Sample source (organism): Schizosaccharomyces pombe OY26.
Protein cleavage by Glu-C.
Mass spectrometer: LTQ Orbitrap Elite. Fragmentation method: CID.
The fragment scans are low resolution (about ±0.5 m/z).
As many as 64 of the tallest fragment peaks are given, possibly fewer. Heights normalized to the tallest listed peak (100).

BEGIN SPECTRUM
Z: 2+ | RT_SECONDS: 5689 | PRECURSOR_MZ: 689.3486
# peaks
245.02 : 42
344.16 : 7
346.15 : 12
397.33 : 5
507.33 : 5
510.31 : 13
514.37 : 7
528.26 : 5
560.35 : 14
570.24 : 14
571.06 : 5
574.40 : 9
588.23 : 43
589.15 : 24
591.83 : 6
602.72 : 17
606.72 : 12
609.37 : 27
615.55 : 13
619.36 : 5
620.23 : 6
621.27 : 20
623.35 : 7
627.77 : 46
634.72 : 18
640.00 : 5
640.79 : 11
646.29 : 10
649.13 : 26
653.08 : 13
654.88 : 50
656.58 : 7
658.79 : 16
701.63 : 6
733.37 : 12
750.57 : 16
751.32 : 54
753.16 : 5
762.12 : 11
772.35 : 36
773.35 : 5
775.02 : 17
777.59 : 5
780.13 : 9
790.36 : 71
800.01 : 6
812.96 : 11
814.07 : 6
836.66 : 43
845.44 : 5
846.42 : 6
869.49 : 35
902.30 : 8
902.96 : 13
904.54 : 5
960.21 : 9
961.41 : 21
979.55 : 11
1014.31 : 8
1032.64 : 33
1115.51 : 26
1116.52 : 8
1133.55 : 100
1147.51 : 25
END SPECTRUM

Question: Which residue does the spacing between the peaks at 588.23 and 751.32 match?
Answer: The residue mass of tyrosine (Y) is 163.06, which matches the gap of 163.09.

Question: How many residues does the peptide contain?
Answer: Number of residues: 12.

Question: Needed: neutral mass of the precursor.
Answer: 1376.683 Da, where the mass equals 2 times (m/z − 1.00728).

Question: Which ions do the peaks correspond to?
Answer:
245.02: y2
346.15: y3
588.23: y5
751.32: y6
979.55: y8
514.37: b5
790.36: b7
904.54: b8
1032.64: b9
1133.55: b10
570.24: y5-H2O
846.42: y7-H2O
961.41: y8-H2O
1147.51: y10-H2O
609.37: b6-H2O
772.35: b7-H2O
1115.51: b10-H2O
571.06: y5-H2O M+1
773.35: b7-H2O M+1

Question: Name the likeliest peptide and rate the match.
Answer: LVSVDLYNQTPE, 99%

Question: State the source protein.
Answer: Protein transport protein sec24 (sec24, Q9UUI5), residues 164 to 175.

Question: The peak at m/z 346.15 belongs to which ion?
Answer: m/z 346.15 is y3: the last 3 residues (TPE), charge 1+.

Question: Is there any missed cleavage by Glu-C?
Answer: Missed cleavages: none.